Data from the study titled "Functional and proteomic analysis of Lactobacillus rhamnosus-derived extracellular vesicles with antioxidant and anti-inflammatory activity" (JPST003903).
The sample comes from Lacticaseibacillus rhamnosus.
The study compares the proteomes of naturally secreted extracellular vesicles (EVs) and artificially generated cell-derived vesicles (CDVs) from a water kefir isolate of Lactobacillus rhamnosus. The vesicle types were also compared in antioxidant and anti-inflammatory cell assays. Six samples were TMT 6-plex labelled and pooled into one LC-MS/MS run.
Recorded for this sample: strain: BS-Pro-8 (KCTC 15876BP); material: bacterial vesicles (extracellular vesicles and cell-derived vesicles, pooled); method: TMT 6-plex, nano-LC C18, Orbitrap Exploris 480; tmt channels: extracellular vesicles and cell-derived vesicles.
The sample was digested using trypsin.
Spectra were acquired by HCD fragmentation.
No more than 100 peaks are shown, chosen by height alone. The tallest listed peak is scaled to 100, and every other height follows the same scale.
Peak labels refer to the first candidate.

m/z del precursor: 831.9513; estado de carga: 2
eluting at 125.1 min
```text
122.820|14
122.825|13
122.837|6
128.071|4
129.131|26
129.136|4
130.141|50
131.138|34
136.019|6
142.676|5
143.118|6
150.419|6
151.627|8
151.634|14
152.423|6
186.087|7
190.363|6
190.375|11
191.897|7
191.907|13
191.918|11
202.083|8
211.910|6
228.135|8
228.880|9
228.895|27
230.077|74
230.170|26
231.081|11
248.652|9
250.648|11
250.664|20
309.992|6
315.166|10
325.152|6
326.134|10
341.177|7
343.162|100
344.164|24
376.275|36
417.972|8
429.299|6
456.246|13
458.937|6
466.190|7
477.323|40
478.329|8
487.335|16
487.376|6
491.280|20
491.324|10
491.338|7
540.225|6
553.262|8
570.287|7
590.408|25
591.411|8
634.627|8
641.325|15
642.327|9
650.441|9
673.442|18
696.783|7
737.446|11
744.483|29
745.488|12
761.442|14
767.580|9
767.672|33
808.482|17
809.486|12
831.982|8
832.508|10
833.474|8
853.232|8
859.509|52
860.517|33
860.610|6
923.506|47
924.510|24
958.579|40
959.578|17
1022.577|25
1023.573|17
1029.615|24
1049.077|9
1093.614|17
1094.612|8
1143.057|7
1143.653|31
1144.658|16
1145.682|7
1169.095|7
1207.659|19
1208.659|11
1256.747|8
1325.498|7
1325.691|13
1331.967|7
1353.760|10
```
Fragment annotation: 376.28 is y1 +K(tmt), 477.32 is y2 +T, 590.41 is y3 +L, 737.45 is y4 +M(ox), 808.48 is y5 +A, 923.51 is y6 +D, 1022.58 is y7 +V, 1093.61 is y8 +A, 1207.66 is y9 +N, 230.08 is b2 +ND, 343.16 is b3 +L, 456.25 is b4 +L, 570.29 is b5 +N, 641.33 is b6 +A, 673.44 is y4-CH4SO, 744.48 is y5-CH4SO, 859.51 is y6-CH4SO, 958.58 is y7-CH4SO, 1029.62 is y8-CH4SO, 1143.65 is y9-CH4SO, 1256.75 is y10-CH4SO, 325.15 is b3-H2O, 326.13 is b3-NH3, 553.26 is b5-NH3, 202.08 is a2, 315.17 is a3, 186.09 is internal-NA, 228.14 is internal-LN, 230.17 is cleaved tag, 129.13 is tag reporter, 129.14 is tag reporter, 130.14 is tag reporter, 131.14 is tag reporter, 231.08 is b2 M+1, 344.16 is b3 M+1, 478.33 is y2 M+1, 591.41 is y3 M+1, 642.33 is b6 M+1, 745.49 is y5-CH4SO M+1, 809.49 is y5 M+1, 860.52 is y6-CH4SO M+1, 924.51 is y6 M+1, 959.58 is y7-CH4SO M+1, 1023.57 is y7 M+1, 1094.61 is y8 M+1, 1144.66 is y9-CH4SO M+1, 1208.66 is y9 M+1
Assignment: NDLLNAVDAM(ox)LTK(tmt) (99%)
Modifications: oxidation on M10 and a TMT 6/10/11-plex tag on K13
Formula: C68[13C]4H124N17[15N]O24S
Calculated monoisotopic mass: 1661.8861 Da
Bond coverage: 11 of 12
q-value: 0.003
Observed mass: 1661.888 Da
Order not shown by the fragments: N1-D2